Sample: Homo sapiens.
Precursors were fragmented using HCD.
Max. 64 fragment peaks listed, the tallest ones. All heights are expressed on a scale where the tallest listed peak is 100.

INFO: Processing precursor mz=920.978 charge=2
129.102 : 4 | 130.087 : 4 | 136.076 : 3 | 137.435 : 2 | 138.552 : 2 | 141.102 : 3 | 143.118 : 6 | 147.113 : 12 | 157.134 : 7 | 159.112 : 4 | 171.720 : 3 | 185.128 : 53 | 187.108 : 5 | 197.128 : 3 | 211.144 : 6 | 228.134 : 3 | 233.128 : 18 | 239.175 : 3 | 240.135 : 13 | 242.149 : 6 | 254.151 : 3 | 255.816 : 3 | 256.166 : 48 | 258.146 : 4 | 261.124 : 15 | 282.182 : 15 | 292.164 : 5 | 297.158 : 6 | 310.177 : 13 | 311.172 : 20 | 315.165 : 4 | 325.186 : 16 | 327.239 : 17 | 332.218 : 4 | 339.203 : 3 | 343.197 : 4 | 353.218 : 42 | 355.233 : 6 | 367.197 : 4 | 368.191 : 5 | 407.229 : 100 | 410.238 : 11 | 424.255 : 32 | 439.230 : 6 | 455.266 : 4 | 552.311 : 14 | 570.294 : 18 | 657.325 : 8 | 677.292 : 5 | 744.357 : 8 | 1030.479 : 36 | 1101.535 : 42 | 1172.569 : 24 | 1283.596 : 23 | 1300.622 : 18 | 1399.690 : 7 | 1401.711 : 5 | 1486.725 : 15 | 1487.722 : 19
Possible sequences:
* IAAVSVQAAGTQSSYPYK 0.99
Molecular formula: C82H129N21O27 | Matched intensity: 76% | Bonds covered: 14 of 17 | Measured neutral mass: 1839.941 Da
Annotated peaks: y(1) +K at 147.113 | y(2) +Y at 310.177 | y(3) +P at 407.229 | y(4) +Y at 570.294 | y(5) +S at 657.325 | y(6) +S at 744.357 | y(9) +GTQ at 1030.479 | y(10) +A at 1101.535 | y(11) +A at 1172.569 | y(12) +Q at 1300.622 | y(13) +V at 1399.690 | y(14) +S at 1486.725 | b(2) +IA at 185.128 | b(3) +A at 256.166 | b(4) +V at 355.233 | y(1)-H2O at 129.102 | y(1)-NH3 at 130.087 | y(2)-H2O at 292.164 | y(12)-NH3 at 1283.596 | b(5)-H2O at 424.255 | a(2) at 157.134 | a(4) at 327.239 | int. VS-CO at 159.112 | int. VS at 187.108 | int. VQ at 228.134 | int. YP-CO at 233.128 | int. AVS-H2O at 240.135 | int. AAV at 242.149 | int. AVS at 258.146 | int. YP at 261.124 | int. SVQ-H2O at 297.158 | int. SVQ at 315.165 | Imm-Y at 136.076 | y(14) isotope at 1487.722